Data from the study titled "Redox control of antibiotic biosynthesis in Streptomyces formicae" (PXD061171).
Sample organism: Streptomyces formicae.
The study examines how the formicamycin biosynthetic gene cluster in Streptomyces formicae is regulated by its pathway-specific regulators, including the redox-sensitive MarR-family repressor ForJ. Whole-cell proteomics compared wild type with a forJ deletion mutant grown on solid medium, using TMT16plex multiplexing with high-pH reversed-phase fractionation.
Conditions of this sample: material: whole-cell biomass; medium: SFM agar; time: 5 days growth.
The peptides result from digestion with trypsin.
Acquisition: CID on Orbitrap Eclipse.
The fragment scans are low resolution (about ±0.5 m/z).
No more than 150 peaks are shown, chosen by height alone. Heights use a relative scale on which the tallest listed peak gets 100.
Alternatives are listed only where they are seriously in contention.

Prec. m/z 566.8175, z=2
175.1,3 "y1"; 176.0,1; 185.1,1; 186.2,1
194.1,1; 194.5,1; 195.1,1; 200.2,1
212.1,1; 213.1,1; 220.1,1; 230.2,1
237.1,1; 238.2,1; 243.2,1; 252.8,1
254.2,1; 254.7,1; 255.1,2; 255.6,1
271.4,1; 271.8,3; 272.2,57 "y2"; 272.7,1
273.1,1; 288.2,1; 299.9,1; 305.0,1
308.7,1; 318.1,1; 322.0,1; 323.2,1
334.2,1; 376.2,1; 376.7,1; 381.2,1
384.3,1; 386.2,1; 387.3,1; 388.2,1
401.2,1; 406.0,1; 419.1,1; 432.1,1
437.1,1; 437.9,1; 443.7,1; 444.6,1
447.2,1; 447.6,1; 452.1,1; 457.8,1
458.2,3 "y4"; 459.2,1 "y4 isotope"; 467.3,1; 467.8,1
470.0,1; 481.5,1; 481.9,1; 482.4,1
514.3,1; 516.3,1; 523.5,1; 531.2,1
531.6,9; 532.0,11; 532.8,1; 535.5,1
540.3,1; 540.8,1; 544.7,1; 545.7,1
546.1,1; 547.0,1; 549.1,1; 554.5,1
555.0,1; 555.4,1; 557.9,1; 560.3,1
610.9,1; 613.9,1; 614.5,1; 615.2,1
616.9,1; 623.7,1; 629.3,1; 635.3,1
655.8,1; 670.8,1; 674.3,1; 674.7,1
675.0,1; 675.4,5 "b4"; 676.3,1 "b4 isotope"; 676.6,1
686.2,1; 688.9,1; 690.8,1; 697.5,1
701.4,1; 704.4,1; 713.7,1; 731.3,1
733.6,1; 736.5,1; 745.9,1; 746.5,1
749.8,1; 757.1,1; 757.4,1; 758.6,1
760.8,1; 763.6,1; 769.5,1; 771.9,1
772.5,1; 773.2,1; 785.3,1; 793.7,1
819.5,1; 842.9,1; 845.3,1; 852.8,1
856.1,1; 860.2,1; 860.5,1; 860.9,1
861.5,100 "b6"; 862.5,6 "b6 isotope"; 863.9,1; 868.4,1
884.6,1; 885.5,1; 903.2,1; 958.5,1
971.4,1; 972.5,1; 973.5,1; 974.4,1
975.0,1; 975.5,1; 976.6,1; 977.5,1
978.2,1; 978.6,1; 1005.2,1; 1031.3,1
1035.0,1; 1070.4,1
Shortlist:
  (tmtpro)-AAIDADPR (prob. 0.85)
Molecular formula: C42[13C]7H82N12[15N]2O16
Error: -0.4 ppm
Bond coverage: 3 of 7
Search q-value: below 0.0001
Observed mass: 1131.620 Da